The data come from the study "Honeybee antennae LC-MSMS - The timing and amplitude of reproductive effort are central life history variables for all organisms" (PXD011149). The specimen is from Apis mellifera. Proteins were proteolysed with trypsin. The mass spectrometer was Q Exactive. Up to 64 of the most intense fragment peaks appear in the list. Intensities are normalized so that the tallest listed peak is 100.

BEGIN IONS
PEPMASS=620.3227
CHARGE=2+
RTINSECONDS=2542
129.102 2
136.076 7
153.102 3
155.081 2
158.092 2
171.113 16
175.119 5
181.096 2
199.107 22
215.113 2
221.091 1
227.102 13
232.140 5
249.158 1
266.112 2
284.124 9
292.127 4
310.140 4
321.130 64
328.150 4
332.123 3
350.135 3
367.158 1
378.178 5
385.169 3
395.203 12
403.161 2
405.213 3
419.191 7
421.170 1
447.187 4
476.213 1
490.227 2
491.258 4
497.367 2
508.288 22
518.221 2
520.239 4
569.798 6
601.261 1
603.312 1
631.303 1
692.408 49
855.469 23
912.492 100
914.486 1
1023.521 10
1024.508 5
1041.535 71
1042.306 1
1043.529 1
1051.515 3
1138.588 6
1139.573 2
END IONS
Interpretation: TPEGYAILYGR (confidence 99%)
Formula: C57H86N14O17 | Calculated mass: 1238.6295 Da | Matched intensity: 81% | Taxon: Apis mellifera | Precursor neutral mass: 1238.631 Da | Order taken from the database: A6-I7
Explained peaks:
136.08  immonium Y
158.09  y1-NH3
171.11  a2
175.12  y1
181.10  b2-H2O
199.11  b2
215.11  y2-NH3
221.09  int(GY)
227.10  int(PE)
232.14  y2
266.11  int(PEG-H2O)
284.12  int(PEG)
292.13  int(GYA)
310.14  b3-H2O
328.15  b3
332.12  int(EGY-H2O)
350.14  int(EGY)
367.16  b4-H2O
378.18  y3-NH3
385.17  b4
395.20  y3
405.21  int(GYAI)
421.17  int(EGYA)
447.19  int(PEGY)
491.26  y4-NH3
508.29  y4
518.22  int(PEGYA)
569.80  y10++
601.26  b6-H2O
631.30  int(PEGYAI)
692.41  y6
855.47  y7
912.49  y8
1023.52  y9-H2O
1024.51  y9-NH3
1041.54  y9
1138.59  y10